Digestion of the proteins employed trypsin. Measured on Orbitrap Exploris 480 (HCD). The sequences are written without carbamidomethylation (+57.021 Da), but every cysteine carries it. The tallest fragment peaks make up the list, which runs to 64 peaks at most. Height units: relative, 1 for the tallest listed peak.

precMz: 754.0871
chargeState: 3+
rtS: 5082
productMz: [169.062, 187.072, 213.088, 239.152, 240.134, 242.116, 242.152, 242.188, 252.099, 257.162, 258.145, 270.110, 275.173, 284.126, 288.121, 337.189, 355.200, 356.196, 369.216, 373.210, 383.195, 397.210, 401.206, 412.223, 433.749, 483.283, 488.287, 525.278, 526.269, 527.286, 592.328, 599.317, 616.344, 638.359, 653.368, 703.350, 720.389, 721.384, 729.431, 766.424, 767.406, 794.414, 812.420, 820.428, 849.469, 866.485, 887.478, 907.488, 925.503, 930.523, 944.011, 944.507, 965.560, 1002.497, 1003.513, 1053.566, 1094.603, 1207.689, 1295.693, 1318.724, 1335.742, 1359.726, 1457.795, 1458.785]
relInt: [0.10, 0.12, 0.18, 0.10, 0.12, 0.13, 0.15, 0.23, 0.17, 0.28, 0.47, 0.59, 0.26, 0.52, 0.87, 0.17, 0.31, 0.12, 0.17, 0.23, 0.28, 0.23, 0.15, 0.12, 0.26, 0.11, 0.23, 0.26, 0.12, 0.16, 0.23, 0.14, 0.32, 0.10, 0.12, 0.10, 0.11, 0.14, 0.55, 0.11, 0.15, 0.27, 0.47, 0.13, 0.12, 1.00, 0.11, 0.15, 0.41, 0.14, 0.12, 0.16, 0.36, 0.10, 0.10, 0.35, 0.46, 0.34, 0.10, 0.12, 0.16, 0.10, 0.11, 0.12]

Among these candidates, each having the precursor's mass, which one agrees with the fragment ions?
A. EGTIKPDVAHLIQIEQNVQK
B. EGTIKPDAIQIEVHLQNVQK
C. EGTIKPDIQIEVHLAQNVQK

B (EGTIKPDAIQIEVHLQNVQK).

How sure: secure
Peak labels: [(169.062, "b2-H2O"), (187.072, "b2"), (213.088, "internal PD"), (242.152, "internal IQ"), (242.188, "internal IK"), (257.162, "y2-H2O"), (258.145, "y2-NH3"), (270.110, "b3-H2O"), (275.173, "y2"), (284.126, "internal PDA"), (288.121, "b3"), (356.196, "internal LQN"), (373.210, "a4"), (383.195, "b4-H2O"), (397.210, "internal PDAI"), (401.206, "b4"), (412.223, "internal KPDA"), (433.749, "y7++"), (483.283, "y8++"), (488.287, "y4"), (527.286, "b10++"), (599.317, "y5-NH3"), (616.344, "y5"), (638.359, "internal PDAIQI"), (729.431, "y6"), (794.414, "b8-H2O"), (812.420, "b8"), (849.469, "y7-NH3"), (866.485, "y7"), (907.488, "b9-H2O"), (925.503, "b9"), (930.523, "y16++"), (944.011, "b17++"), (944.507, "b17++ iso1"), (965.560, "y8"), (1053.566, "b10"), (1094.603, "y9"), (1207.689, "y10"), (1295.693, "b12"), (1318.724, "y11-NH3"), (1335.742, "y11")]